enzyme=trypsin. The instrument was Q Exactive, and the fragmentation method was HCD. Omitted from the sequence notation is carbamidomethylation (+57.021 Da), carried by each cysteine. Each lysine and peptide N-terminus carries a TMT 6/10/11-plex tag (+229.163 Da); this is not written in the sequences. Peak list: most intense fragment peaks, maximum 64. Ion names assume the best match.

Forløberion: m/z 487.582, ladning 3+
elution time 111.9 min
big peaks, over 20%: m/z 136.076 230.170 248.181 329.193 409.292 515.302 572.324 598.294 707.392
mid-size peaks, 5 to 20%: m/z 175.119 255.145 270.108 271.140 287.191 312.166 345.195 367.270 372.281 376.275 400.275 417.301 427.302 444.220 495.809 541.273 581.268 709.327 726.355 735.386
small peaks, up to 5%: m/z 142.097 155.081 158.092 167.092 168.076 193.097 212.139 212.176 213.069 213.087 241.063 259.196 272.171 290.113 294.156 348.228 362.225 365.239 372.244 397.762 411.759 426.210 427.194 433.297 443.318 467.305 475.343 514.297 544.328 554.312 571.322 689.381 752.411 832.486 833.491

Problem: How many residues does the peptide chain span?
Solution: It has 12 residues.

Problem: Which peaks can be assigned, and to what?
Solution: b4 572.324; y3 329.193; Imm-Y 136.076; b3 515.302; y6 598.294; a5 707.392; cleaved tag 230.170; b2 400.275; y1 175.119; b5 735.386; y5 541.273; y7-NH3 709.327; y4 444.220; y3-NH3 312.166; b1 287.191; a2 372.281; y5++ 271.140; y2-NH3 255.145; y6-NH3 581.268; y7 726.355; internal-GPD 270.108; internal-GP 155.081; y1-NH3 158.092; internal-PD 213.087; b4-H2O 554.312; y2 272.171; y4-NH3 427.194; a1 259.196; a4 544.328; y4-H2O 426.210

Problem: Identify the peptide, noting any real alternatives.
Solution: GLDGYQGPDGPR
Posterior probability: 0.99
Alternative assignments: none close

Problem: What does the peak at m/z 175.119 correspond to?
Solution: The peak at m/z 175.119 belongs to y1, i.e. the last residue (R), charge 1+.